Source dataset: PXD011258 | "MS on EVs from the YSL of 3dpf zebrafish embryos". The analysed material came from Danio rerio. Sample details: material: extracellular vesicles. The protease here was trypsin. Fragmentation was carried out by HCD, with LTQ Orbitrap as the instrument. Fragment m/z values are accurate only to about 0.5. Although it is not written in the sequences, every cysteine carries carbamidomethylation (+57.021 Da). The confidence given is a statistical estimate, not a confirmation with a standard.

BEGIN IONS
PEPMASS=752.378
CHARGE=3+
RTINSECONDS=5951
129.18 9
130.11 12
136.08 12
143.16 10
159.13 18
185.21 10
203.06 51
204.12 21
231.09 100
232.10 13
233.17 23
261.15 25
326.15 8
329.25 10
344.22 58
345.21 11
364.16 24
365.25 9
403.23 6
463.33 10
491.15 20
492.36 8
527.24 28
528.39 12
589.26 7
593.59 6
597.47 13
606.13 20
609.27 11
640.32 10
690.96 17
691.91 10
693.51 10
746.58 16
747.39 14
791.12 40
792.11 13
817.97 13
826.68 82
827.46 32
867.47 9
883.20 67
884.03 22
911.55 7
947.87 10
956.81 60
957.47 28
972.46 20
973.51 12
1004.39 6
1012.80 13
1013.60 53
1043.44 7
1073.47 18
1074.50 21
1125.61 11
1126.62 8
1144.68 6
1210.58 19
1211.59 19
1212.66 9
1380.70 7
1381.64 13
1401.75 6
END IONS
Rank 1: TELFIAAEGIHTGQFIYCGK (confidence 0.99)
Mods: only the fixed ones
Cleavages seen: 13 of 19
From protein: Large ribosomal subunit protein uL2 (rpl8, Q6P0V6)
Position in protein: 73-92
Measured neutral mass: 2254.112 Da
Residues whose order the peaks leave open: T1-E2, A7-E8, G9-I10, G13-F15, G19-K20
Assigned peaks: 231.09 = b2 | 826.68 = y15(2+) | 883.20 = y16(2+) | 956.81 = y17(2+) | 344.22 = b3 | 203.06 = a2 | 791.12 = y14(2+) | 527.24 = y4 | 364.16 = y3 | 204.12 = y2 | 491.15 = b4 | 972.46 = y8 | 606.13 = y10(2+) | 1210.58 = y10 | 1073.47 = y9 | 690.96 = y12(2+) | 973.51 = y8 isotope | 130.11 = y1-NH3 | 528.39 = y4 isotope | 136.08 = imm Y | 640.32 = y5 | 129.18 = y1-H2O | 365.25 = y3 isotope | 326.15 = b3-H2O | 589.26 = y16(3+) | 1380.70 = y12